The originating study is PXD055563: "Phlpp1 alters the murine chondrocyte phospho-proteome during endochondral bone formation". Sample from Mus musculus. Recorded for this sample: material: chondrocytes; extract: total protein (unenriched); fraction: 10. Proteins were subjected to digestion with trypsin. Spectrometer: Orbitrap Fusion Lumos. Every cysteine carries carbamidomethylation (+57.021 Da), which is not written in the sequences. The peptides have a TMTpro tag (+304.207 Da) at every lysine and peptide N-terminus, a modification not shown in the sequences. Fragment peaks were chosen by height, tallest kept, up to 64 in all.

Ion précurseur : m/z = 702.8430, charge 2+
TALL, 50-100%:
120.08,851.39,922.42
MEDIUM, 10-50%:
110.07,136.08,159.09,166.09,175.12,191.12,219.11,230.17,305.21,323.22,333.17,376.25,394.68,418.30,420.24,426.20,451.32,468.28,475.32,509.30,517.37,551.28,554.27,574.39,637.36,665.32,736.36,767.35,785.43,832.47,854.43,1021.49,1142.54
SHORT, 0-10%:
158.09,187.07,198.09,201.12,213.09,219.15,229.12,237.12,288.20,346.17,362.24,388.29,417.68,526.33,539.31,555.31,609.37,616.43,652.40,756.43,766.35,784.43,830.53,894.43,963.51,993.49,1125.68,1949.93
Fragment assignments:
| m/z | ion |
|---|---|
| 166.09 | y(1) +F |
| 237.12 | y(2) +A |
| 420.24 | b(1) +D |
| 551.28 | b(2) +M |
| 665.32 | b(3) +N |
| 736.36 | b(4) +A |
| 851.39 | b(5) +D |
| 922.42 | b(6) +A |
| 1021.49 | b(7) +V |
| 219.11 | y(2)-H2O |
| 894.43 | a(6) |
| 993.49 | a(7) |
| 187.07 | internal-AD |
| 120.08 | imm. F |
| 305.21 | intact tag |
Top candidate: DMNADAVFAF - 99%
Calculated mass: 1403.6716 Da
Precursor error: -0.1 ppm
Share of listed intensity explained: 47%
Cleavages seen: 9 of 9
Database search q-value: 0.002
Order not shown by the fragments: none